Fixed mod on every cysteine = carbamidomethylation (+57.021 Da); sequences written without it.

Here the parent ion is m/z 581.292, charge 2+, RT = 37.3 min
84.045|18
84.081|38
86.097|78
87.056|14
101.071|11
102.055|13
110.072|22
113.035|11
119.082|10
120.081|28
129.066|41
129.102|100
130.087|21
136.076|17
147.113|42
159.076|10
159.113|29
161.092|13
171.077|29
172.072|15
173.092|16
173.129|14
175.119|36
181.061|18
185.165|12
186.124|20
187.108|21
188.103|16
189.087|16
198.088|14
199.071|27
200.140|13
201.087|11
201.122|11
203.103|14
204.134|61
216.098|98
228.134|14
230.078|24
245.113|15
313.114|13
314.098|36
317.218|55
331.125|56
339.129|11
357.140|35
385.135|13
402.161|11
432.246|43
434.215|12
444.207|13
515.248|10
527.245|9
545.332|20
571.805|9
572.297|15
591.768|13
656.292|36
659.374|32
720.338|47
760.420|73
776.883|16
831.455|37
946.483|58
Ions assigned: {"129.102": "y_1-H2O", "216.098": "b_2", "86.097": "imm L/I", "760.420": "y_7", "204.134": "y_2", "946.483": "y_9", "331.125": "b_3", "317.218": "y_3", "432.246": "y_4", "147.113": "y_1", "84.081": "imm K-NH3", "831.455": "y_8", "314.098": "b_3-NH3", "659.374": "y_6", "199.071": "b_2-NH3", "230.078": "int. ND", "187.108": "y_2-NH3", "130.087": "y_1-NH3", "545.332": "y_5", "186.124": "y_2-H2O", "173.092": "int. AT", "188.103": "a_2", "228.134": "int. NL", "198.088": "b_2-H2O", "87.056": "imm N", "385.135": "b_4-NH3", "313.114": "b_3-H2O", "444.207": "int. TNLD", "200.140": "int. NL-CO", "402.161": "b_4"}
Putative IDs:
1. TNDATNLDLGK (high, 99%)
Mods: none
Bonds covered: 9 of 10
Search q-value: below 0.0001
Species: Ectocarpus siliculosus
Residues whose order the peaks leave open: T1-N2

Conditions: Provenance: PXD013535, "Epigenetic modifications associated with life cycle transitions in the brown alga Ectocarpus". The sample is from Ectocarpus siliculosus. Recorded for this sample: strain: Ec32; material: histones from isolated nuclei; extract: acid-extracted histones, SDS-PAGE gel band, protease digest. The peptides come from proteins digested with trypsin. Measured on Q Exactive HF-X (HCD).